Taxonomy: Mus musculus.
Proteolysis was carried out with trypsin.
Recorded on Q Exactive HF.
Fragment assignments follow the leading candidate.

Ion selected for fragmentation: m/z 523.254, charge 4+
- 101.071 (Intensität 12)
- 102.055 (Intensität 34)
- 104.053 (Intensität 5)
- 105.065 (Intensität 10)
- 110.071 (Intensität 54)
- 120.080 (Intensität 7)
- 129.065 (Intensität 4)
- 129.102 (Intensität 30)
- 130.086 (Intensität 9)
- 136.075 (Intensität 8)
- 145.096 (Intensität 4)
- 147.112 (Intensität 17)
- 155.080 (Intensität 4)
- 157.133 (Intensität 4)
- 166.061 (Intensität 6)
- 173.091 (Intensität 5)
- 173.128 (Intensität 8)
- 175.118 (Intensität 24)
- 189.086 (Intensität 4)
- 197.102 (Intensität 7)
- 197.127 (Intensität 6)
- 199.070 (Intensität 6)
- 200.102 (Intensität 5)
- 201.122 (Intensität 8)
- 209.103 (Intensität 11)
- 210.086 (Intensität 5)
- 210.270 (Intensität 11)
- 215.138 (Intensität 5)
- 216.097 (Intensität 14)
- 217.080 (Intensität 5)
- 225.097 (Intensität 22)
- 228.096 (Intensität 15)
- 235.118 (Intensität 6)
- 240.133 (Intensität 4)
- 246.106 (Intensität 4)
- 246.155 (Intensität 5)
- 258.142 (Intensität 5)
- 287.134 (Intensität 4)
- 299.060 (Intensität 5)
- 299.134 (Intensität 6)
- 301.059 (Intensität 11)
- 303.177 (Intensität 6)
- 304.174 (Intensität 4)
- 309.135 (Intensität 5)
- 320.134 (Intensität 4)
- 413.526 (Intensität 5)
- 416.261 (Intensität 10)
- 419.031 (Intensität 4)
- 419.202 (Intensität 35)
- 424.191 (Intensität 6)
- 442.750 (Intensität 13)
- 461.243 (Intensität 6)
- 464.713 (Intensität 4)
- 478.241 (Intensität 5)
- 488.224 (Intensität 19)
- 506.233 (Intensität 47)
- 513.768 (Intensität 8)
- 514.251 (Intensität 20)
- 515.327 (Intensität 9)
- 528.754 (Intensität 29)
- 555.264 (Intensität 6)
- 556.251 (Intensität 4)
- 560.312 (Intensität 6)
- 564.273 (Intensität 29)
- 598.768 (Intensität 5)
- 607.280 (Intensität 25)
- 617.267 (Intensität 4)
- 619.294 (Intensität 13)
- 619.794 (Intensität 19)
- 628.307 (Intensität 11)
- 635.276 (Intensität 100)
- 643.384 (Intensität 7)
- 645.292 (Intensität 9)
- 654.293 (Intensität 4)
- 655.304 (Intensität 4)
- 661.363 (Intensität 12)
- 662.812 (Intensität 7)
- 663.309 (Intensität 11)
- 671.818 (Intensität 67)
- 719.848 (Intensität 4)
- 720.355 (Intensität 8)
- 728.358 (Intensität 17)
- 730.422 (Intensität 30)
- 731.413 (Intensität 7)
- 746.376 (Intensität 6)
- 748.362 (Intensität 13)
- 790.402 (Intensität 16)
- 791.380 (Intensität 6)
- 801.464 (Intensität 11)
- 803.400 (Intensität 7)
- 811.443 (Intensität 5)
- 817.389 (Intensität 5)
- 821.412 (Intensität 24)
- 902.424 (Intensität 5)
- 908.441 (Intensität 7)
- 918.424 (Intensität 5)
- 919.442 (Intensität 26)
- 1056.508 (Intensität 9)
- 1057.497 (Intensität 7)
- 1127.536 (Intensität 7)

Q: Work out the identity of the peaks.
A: 101.071 [immonium Q] | 102.055 [immonium E] | 110.071 [immonium H] | 120.080 [immonium F] | 129.102 [y(1)-H2O] | 130.086 [y(1)-NH3] | 147.112 [y(1)] | 173.128 [internal-LS-CO] | 189.086 [internal-SE-CO] | 199.070 [internal-SE-H2O] | 200.102 [internal-QA] | 201.122 [internal-LS] | 209.103 [internal-AH] | 216.097 [internal-SQ] | 217.080 [internal-SE] | 258.142 [y(2)-H2O] | 287.134 [internal-SQA] | 304.174 [b(2)] | 309.135 [b(5)-H2O++] | 419.202 [b(3)] | 424.191 [internal-SQAH] | 478.241 [a(4)] | 488.224 [b(4)-H2O] | 506.233 [b(4)] | 528.754 [y(8)++] | 555.264 [y(9)-H2O++] | 560.312 [y(4)] | 564.273 [y(9)++] | 607.280 [a(5)] | 617.267 [b(5)-H2O] | 619.294 [y(10)-H2O++] | 619.794 [y(10)-NH3++] | 628.307 [y(10)++] | 635.276 [b(5)] | 645.292 [y(16)+++] | 661.363 [y(5)] | 662.812 [y(11)-H2O++] | 663.309 [y(11)-NH3++] | 671.818 [y(11)++] | 719.848 [y(12)-NH3++] | 728.358 [y(12)++] | 748.362 [b(6)] | 790.402 [y(6)] | 902.424 [y(7)-NH3] | 919.442 [y(7)] | 1056.508 [y(8)] | 1127.536 [y(9)]

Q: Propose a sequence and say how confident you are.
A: RFDSELSQAHEETQREK (confident)
Probably mixed in: GSTASQVLQR (2+), giving 175.118 [y(1)] | 246.106 [b(3)] | 303.177 [y(2)] | 416.261 [y(3)] | 515.327 [y(4)] | 643.384 [y(5)] | 730.422 [y(6)]